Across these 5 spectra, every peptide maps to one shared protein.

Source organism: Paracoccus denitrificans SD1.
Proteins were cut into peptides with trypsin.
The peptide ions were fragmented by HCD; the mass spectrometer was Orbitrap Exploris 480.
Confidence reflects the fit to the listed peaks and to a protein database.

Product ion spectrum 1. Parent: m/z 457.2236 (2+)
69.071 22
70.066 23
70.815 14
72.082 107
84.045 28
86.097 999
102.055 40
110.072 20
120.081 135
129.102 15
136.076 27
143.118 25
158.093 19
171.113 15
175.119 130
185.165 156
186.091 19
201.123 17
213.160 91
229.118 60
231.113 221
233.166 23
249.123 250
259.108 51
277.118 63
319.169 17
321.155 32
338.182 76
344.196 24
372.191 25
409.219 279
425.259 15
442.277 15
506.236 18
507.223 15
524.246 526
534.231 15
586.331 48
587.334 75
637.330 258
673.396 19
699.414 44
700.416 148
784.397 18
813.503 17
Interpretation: EFIDAYR, very strong
Assignments: 84.045 imm(E-H2O) | 86.097 imm(L/I) | 102.055 a1+ | 120.081 imm(F) | 136.076 imm(Y) | 158.093 y1-NH3+ | 175.119 y1+ | 201.123 internal ID-CO | 229.118 internal ID | 249.123 a2+ | 259.108 b2-H2O+ | 277.118 b2+ | 319.169 y5++ | 321.155 y2-NH3+ | 338.182 y2+ | 372.191 b3-H2O+ | 409.219 y3+ | 506.236 y4-H2O+ | 507.223 y4-NH3+ | 524.246 y4+ | 637.330 y5+ | 784.397 y6+

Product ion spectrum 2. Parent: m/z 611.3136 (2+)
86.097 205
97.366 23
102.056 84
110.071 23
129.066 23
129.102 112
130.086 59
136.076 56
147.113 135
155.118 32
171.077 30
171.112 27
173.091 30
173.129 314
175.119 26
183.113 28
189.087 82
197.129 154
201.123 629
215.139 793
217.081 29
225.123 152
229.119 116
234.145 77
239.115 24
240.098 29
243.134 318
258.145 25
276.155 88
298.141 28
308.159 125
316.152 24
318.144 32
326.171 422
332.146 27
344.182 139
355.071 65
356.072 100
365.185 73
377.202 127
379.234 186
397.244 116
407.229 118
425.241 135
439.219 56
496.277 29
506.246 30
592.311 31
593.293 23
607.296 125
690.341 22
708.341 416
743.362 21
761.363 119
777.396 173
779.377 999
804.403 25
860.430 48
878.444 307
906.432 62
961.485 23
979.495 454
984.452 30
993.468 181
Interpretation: ELTVATTETEK, very strong
Assignments: 86.097 imm(L/I) | 102.056 a1+ | 129.102 y1-H2O+ | 130.086 y1-NH3+ | 147.113 y1+ | 171.112 internal VA | 173.091 internal AT | 173.129 internal TV-CO | 183.113 internal TV-H2O | 201.123 internal TV | 215.139 a2+ | 225.123 b2-H2O+ | 243.134 b2+ | 258.145 y2-H2O+ | 276.155 y2+ | 326.171 b3-H2O+ | 332.146 internal TTE | 344.182 b3+ | 377.202 y3+ | 425.241 b4-H2O+ | 496.277 b5-H2O+ | 506.246 y4+ | 607.296 y5+ | 708.341 y6+ | 761.363 y7-H2O+ | 779.377 y7+ | 860.430 y8-H2O+ | 878.444 y8+ | 961.485 y9-H2O+ | 979.495 y9+
Probably mixed in: DLSEGQQVMSK (2+), giving 229.119 b2+ | 234.145 y2+ | 316.152 b3+ | 365.185 y3+ | 592.311 y5+ | 777.396 y7+ | 906.432 y8+ | 993.468 y9+

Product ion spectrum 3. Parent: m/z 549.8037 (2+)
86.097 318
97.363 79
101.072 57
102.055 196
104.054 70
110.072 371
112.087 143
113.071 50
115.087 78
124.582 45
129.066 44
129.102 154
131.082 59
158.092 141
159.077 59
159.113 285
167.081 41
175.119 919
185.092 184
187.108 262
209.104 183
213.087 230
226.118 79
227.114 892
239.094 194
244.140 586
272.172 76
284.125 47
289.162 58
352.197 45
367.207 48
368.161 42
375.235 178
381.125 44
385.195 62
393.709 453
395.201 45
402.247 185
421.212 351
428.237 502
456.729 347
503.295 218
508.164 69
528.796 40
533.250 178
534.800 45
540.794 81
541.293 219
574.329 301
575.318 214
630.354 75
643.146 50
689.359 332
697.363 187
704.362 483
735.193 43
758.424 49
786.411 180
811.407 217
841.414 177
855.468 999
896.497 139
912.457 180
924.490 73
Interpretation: SRPQVENLR, very strong
Assignments: 86.097 imm(L/I) | 101.072 imm(Q) | 102.055 imm(E) | 112.087 imm(R-NH3) | 158.092 y1-NH3+ | 175.119 y1+ | 226.118 internal PQ | 227.114 b2-NH3+ | 244.140 b2+ | 402.247 y3+ | 428.237 y7++ | 540.794 prec-H2O++ | 541.293 prec-NH3++ | 630.354 y5+ | 697.363 b6+ | 811.407 b7+ | 855.468 y7+ | 896.497 a8+ | 924.490 b8+
Probably mixed in: SVAHEIEASR (2+), giving 187.108 b2+ | 395.201 b4+ | 575.318 y5+ | 704.362 y6+ | 841.414 y7+ | 912.457 y8+

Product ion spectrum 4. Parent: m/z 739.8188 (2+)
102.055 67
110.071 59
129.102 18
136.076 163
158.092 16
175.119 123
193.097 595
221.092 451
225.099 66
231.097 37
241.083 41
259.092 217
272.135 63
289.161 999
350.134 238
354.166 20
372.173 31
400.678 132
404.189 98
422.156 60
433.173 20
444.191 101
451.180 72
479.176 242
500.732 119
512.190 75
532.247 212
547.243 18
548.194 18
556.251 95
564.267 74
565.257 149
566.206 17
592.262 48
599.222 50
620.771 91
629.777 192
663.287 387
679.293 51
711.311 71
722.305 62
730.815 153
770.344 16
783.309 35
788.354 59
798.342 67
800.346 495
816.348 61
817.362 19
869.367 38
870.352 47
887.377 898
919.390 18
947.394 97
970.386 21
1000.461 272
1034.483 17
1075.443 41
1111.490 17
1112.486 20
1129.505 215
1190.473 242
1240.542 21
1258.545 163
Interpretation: GYEELSHMQDNR, very strong
Assignments: 102.055 imm(E) | 110.071 imm(H) | 136.076 imm(Y) | 158.092 y1-NH3+ | 175.119 y1+ | 193.097 a2+ | 221.092 b2+ | 225.099 internal SH | 231.097 internal EE-CO | 241.083 internal EE-H2O | 259.092 internal EE | 272.135 y2-NH3+ | 289.161 y2+ | 350.134 b3+ | 400.678 y6++ | 404.189 y3+ | 422.156 internal YEE | 444.191 y7++ | 451.180 a4+ | 479.176 b4+ | 500.732 y8++ | 512.190 internal HMQD | 532.247 y4+ | 556.251 y9-H2O++ | 564.267 a5+ | 565.257 y9++ | 592.262 b5+ | 620.771 y10-H2O++ | 629.777 y10++ | 663.287 y5+ | 679.293 b6+ | 711.311 y11++ | 730.815 prec-H2O++ | 788.354 a7+ | 798.342 b7-H2O+ | 800.346 y6+ | 816.348 b7+ | 869.367 y7-H2O+ | 870.352 y7-NH3+ | 887.377 y7+ | 947.394 b8+ | 1000.461 y8+ | 1075.443 b9+ | 1111.490 y9-H2O+ | 1112.486 y9-NH3+ | 1129.505 y9+ | 1190.473 b10+ | 1240.542 y10-H2O+ | 1258.545 y10+

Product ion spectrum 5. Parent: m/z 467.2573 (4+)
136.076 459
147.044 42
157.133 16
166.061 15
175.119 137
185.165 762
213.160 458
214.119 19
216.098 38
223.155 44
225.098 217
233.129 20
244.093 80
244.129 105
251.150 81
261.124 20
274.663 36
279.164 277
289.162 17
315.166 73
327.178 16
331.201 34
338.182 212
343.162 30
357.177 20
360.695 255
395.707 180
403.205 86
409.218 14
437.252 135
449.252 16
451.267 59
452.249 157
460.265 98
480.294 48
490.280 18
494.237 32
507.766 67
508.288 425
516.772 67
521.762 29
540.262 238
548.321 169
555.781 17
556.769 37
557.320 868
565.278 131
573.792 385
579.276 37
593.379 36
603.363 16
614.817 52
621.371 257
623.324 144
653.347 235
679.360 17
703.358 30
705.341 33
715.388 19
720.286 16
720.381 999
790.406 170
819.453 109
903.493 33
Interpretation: SHIVALVNELHLHNNR, very strong
Assignments: 175.119 y1+ | 225.098 b2+ | 289.162 y2+ | 327.178 y5++ | 338.182 b3+ | 343.162 internal VNE | 357.177 internal NEL | 395.707 y6++ | 403.205 y3+ | 437.252 b4+ | 452.249 y7++ | 480.294 a5+ | 490.280 b5-H2O+ | 494.237 internal NELH | 507.766 y8-H2O++ | 508.288 b5+ | 516.772 y8++ | 540.262 y4+ | 565.278 y9-NH3++ | 573.792 y9++ | 593.379 a6+ | 603.363 b6-H2O+ | 614.817 y10-NH3++ | 621.371 b6+ | 623.324 y10++ | 653.347 y5+ | 715.388 y12++ | 790.406 y6+ | 903.493 y7+

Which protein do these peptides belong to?
RNA polymerase sigma factor RpoD (rpoD, A1B9E4).

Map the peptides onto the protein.
ELTVATTETEK (97-107), GYEELSHMQDNR (266-277), SHIVALVNELHLHNNR (301-316), EFIDAYR (351-357), SRPQVENLR (384-392).

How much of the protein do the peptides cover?
8% coverage, from 55 of 664 residues.